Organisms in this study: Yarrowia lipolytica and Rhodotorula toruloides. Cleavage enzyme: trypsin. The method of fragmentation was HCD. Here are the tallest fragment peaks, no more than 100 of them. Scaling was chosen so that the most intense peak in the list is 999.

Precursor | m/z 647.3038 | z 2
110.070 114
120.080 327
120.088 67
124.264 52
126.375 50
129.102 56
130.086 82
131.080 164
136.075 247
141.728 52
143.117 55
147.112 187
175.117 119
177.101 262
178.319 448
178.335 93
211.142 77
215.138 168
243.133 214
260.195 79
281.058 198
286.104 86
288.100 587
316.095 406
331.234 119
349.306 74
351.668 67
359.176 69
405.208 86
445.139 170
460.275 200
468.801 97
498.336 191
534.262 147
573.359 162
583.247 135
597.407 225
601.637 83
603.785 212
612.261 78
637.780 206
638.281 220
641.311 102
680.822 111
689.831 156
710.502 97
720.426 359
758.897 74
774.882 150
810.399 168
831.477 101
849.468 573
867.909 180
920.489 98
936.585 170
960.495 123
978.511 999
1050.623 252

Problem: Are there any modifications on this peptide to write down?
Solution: Yes. The peptide carries the following: N-ethylmaleimide on C2.

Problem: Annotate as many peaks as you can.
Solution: 978.511 = y8 | 288.100 = a2 | 849.468 = y7 | 316.095 = b2 | 720.426 = y6 | 120.080 = imm(F) | 243.133 = int(IE) | 603.785 = y9++ | 460.275 = y4 | 147.112 = y1 | 445.139 = b3 | 215.138 = int(IE-CO) | 573.359 = y5 | 960.495 = y8-H2O | 331.234 = y3 | 130.086 = y1-NH3 | 260.195 = y2 | 129.102 = y1-H2O

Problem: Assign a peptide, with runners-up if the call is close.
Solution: SC[Nethylmaleimide]EEFIEALK, 0.99

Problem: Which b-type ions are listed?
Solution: b2 and b3.